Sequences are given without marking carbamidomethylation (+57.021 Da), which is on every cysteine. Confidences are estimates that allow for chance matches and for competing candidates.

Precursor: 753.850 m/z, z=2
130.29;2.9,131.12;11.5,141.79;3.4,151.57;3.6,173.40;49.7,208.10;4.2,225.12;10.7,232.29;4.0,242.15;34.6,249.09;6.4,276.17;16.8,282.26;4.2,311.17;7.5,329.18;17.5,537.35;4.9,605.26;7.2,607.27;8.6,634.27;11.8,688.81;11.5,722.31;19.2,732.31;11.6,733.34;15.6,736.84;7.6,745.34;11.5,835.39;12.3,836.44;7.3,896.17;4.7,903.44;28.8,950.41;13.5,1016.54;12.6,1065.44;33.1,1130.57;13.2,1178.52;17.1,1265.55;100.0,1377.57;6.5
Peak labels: 225.12 [b2-NH3], 242.15 [b2], 276.17 [y2], 311.17 [b3-H2O], 329.18 [b3], 607.27 [y5], 722.31 [y6], 745.34 [parent-NH3++], 835.39 [y7], 950.41 [y8], 1065.44 [y9], 1178.52 [y10], 1265.55 [y11]
Match: IQSIDDLDESDTR (99%)
PTMs: none | Elemental formula: C60H99N17O28 | Matched intensity: 56% | Protein: General stress protein 69 (yhdN3, A0A0D8FR33) | Residues: 214-226 | Taxon: Ferrimicrobium acidiphilum | Precursor neutral mass: 1505.685 Da | Specificity: one end was not made by the enzyme | Residues whose order the peaks leave open: I1-Q2, E9-D11, T12-R13

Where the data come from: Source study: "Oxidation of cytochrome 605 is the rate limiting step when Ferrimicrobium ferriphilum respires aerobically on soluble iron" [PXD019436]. The sample was obtained from Ferrimicrobium acidiphilum DSM 19497. The sample: run type: fraction series; strain: DSM 19497; material: cells; fraction: basic reverse phase fraction 02. Proteolysis was carried out with trypsin. Spectra were acquired by HCD fragmentation; the instrument was Orbitrap Fusion.